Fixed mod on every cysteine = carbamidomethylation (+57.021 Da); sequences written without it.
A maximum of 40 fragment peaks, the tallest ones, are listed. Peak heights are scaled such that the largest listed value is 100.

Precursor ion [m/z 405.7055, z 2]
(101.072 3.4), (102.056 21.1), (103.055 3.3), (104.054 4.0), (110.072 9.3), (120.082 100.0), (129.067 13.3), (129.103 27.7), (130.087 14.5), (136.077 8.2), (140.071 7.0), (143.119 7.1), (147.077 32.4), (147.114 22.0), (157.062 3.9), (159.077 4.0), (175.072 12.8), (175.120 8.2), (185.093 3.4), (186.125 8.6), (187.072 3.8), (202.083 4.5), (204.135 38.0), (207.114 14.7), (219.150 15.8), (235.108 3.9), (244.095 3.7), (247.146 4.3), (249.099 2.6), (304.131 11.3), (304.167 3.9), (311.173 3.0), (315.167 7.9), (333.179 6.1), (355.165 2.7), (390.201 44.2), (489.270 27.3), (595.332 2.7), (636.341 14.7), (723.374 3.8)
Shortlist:
1. SSFVGEGK: very high
Molecular formula: C35H55N9O13 | Precursor mass error: +5.6 ppm | Intensity explained: 84% | Cleavages seen: 7 of 7 | Precursor neutral mass: 809.396 Da
Annotated peaks:
(101.072 3.4) (unknown), (102.056 21.1) (E immonium), (103.055 3.3) (unknown), (104.054 4.0) (unknown), (110.072 9.3) (unknown), (120.082 100.0) (F immonium), (129.067 13.3) (unknown), (129.103 27.7) (y1-H2O+), (130.087 14.5) (y1-NH3+), (136.077 8.2) (unknown), (140.071 7.0) (unknown), (143.119 7.1) (unknown), (147.077 32.4) (a2+), (147.114 22.0) (y1+), (157.062 3.9) (b2-H2O+), (159.077 4.0) (int. GE-CO), (175.072 12.8) (b2+), (175.120 8.2) (unknown), (185.093 3.4) (unknown), (186.125 8.6) (y2-H2O+), (187.072 3.8) (int. GE), (202.083 4.5) (unknown), (204.135 38.0) (y2+), (207.114 14.7) (int. SF-CO), (219.150 15.8) (int. FV-CO), (235.108 3.9) (int. SF), (244.095 3.7) (int. GEG), (247.146 4.3) (int. FV), (249.099 2.6) (unknown), (304.131 11.3) (b3-H2O+), (304.167 3.9) (int. FVG), (311.173 3.0) (unknown), (315.167 7.9) (y3-H2O+), (333.179 6.1) (y3+), (355.165 2.7) (unknown), (390.201 44.2) (y4+), (489.270 27.3) (y5+), (595.332 2.7) (unknown), (636.341 14.7) (y6+), (723.374 3.8) (y7+)

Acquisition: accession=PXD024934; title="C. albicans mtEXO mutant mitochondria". Species of origin: Candida albicans. Recorded for this sample: material: isolated mitochondria; extract: FASP trypsin digest. For digestion, trypsin was used. The instrument in this experiment was LTQ Orbitrap Elite; ions were fragmented by HCD.